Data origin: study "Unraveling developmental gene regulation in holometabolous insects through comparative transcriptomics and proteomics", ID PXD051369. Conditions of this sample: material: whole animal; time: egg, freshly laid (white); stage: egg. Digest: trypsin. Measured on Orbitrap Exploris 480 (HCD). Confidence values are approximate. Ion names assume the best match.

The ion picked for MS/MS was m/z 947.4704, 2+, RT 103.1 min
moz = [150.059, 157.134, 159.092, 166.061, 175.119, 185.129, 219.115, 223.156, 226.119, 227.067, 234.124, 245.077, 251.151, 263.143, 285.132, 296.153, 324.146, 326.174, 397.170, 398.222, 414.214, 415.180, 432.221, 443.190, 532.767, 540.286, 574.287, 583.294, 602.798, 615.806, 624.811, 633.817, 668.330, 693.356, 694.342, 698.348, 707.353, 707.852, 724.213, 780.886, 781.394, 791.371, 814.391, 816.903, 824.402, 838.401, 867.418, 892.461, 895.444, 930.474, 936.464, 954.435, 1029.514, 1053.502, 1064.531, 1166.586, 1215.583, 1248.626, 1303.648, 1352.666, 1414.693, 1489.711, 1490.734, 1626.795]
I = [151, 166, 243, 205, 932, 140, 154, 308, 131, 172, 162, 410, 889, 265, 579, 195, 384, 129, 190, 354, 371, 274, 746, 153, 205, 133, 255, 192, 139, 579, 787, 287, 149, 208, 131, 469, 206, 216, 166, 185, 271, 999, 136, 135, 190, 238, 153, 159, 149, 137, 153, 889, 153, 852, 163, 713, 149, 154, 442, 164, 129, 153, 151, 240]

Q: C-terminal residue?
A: M = methionine.

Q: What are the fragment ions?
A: y1 +M (150.059) | y2 +L (263.143) | b2 +LH (251.151) | b3 +Y (414.214) | b8 (936.464) | b10 +GA (1064.531) | b10++ (532.767) | b11++ +T (583.294) | b12++ +T (633.817) | b13++ +F (707.353) | b14++ +F (780.886) | b11-H2O++ (574.287) | b12-H2O (1248.626) | b12-H2O++ (624.811) | b13-H2O++ (698.348) | a2 (223.156) | b13++ isotope (707.852) | b14++ isotope (781.394)

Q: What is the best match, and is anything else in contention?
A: LHYIGHSQGATTFFALM, probability 99%

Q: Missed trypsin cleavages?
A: None.

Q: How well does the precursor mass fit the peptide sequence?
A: Calculated m/z 947.4694 implies an error of +1.0 ppm.

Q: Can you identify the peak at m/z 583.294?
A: The ion b11++ accounts for m/z 583.294: the first 11 residues (LHYIGHSQGAT), charge 2+.

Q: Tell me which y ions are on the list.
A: y1 and y2.